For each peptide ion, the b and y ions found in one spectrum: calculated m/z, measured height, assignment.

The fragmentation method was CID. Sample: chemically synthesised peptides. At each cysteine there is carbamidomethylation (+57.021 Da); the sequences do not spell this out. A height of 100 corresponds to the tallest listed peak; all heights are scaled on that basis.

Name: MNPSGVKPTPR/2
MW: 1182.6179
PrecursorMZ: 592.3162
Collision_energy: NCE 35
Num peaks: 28
175.12 1 y1
246.09 3 b2
272.17 1 y2
299.69 1 y5++
343.14 1 b3
357.68 1 b7++
373.22 1 y3
377.73 1 y7++
406.21 1 b8++
421.25 1 y8++
430.18 1 b4
456.73 1 b9++
469.77 100 y9++
470.27 100 y4
487.20 1 b5
505.26 1 b10++
526.80 8 y10++
586.27 1 b6
598.37 4 y5
697.44 2 y6
714.36 1 b7
754.46 6 y7
811.41 1 b8
841.49 3 y8
912.46 1 b9
938.54 12 y9
1009.51 1 b10
1052.58 1 y10

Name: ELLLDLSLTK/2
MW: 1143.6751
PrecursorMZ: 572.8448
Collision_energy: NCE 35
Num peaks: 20
243.13 12 b2
248.16 22 y2
281.18 1 y5++
356.22 8 b3
361.24 12 y3
395.24 2 y7++
448.28 28 y4
451.78 60 y8++
469.30 5 b4
508.32 4 y9++
561.36 33 y5
584.33 2 b5
676.39 100 y6
697.41 2 b6
784.45 3 b7
789.47 51 y7
897.53 4 b8
902.56 25 y8
998.58 3 b9
1015.64 2 y9

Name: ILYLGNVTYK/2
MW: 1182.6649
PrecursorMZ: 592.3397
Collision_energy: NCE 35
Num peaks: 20
227.18 27 b2
310.18 3 y2
341.18 1 y6++
390.24 34 b3
397.72 1 y7++
411.22 8 y3
479.26 30 y8++
503.32 19 b4
510.29 2 y4
535.80 4 y9++
560.34 3 b5
624.34 6 y5
674.39 1 b6
681.36 77 y6
773.46 2 b7
794.44 34 y7
874.50 2 b8
957.50 100 y8
1037.57 2 b9
1070.59 4 y9

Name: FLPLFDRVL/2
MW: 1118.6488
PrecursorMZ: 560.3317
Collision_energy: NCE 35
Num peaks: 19
231.17 1 y2
251.65 1 y4++
261.16 9 b2
325.19 1 y5++
358.21 1 b3
387.27 1 y3
430.26 100 y7++
445.25 1 b7++
471.30 2 b4
486.80 1 y8++
494.78 19 b8++
502.30 3 y4
618.36 2 b5
649.37 5 y5
733.39 1 b6
762.45 1 y6
859.50 29 y7
889.49 1 b7
988.56 3 b8

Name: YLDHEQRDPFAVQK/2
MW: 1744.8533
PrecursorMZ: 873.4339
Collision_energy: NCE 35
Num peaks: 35
275.17 3 y2
277.15 1 b2
374.24 4 y3
392.18 1 b3
445.28 4 y4
480.77 1 y8++
529.24 3 b8++
529.24 3 b4
544.80 1 y9++
592.35 1 y5
609.32 1 y10++
651.30 7 b10++
658.28 6 b5
677.85 54 y11++
686.82 27 b11++
689.40 79 y6
735.36 8 y12++
736.35 34 b12++
786.34 6 b6
791.90 5 y13++
800.38 40 b13++
804.43 3 y7
942.44 6 b7
960.53 6 y8
1057.47 100 b8
1088.58 9 y9
1154.52 1 b9
1217.63 4 y10
1301.59 6 b10
1354.69 1 y11
1372.63 11 b11
1469.71 1 y12
1471.70 22 b12
1582.80 1 y13
1599.76 1 b13

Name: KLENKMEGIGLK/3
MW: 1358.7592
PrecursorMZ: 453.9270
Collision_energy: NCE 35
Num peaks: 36
147.11 3 y1
159.11 1 y3++
186.12 1 b3++
242.19 2 b2
243.14 2 b4++
244.17 1 y5++
260.20 1 y2
307.19 1 b5++
308.69 1 y6++
317.22 4 y3
371.23 3 b3
372.71 3 b6++
374.21 9 y7++
430.30 3 y4
437.23 4 b7++
438.25 2 y8++
465.74 1 b8++
485.27 3 b4
487.32 14 y5
495.28 15 y9++
522.28 1 b9++
550.79 12 b10++
559.80 11 y10++
607.33 10 b11++
613.37 7 b5
616.34 100 y11++
616.37 100 y6
744.41 1 b6
747.41 7 y7
873.45 1 b7
875.50 1 y8
930.47 1 b8
989.54 1 y9
1043.56 1 b9
1100.58 1 b10
1118.59 1 y10

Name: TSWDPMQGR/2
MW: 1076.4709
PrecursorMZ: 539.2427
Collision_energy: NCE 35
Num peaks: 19
175.12 1 y1
189.09 11 b2
232.14 6 y2
246.12 1 y4++
294.65 4 y5++
352.16 1 y6++
360.20 4 y3
375.17 4 b3
445.20 100 y7++
488.72 6 y8++
490.19 42 b4
491.24 14 y4
588.29 79 y5
703.32 50 y6
718.29 4 b6
846.35 7 b7
889.40 47 y7
903.37 1 b8
976.43 1 y8

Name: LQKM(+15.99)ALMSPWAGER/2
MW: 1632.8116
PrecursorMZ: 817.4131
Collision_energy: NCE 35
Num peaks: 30
242.15 6 b2
304.16 1 y2
361.18 12 y3
370.24 7 b3
432.22 10 y4
460.24 11 b8++
467.22 2 y8++
517.28 9 b4
559.28 9 y10++
588.32 12 b5
618.30 8 y5
637.33 15 b11++
665.84 13 b12++
696.84 100 y12++
701.40 30 b6
715.35 72 y6
730.36 6 b13++
802.38 83 y7
832.44 21 b7
919.47 26 b8
933.42 57 y8
1016.53 2 b9
1046.51 40 y9
1117.55 32 y10
1202.61 7 b10
1264.58 31 y11
1273.64 10 b11
1330.66 1 b12
1392.68 9 y12
1459.71 7 b13

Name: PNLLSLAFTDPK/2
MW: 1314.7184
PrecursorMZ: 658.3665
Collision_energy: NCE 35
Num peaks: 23
212.10 18 b2
244.17 47 y2
325.19 28 b3
359.19 7 y3
396.22 1 y7++
438.27 18 b4
460.24 8 y4
525.30 8 b5
552.82 1 y10++
607.31 21 y5
609.84 1 y11++
638.39 10 b6
678.35 29 y6
709.42 9 b7
791.43 21 y7
856.49 7 b8
878.46 74 y8
957.54 9 b9
991.55 41 y9
1072.57 100 b10
1104.63 24 y10
1169.62 1 b11
1218.67 3 y11

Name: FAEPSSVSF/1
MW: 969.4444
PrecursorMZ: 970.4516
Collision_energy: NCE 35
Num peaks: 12
348.16 2 b3
352.19 1 y3
439.22 1 y4
445.21 3 b4
526.25 2 y5
532.24 2 b5
619.27 7 b6
623.30 90 y6
718.34 100 b7
752.35 11 y7
805.37 34 b8
823.38 4 y8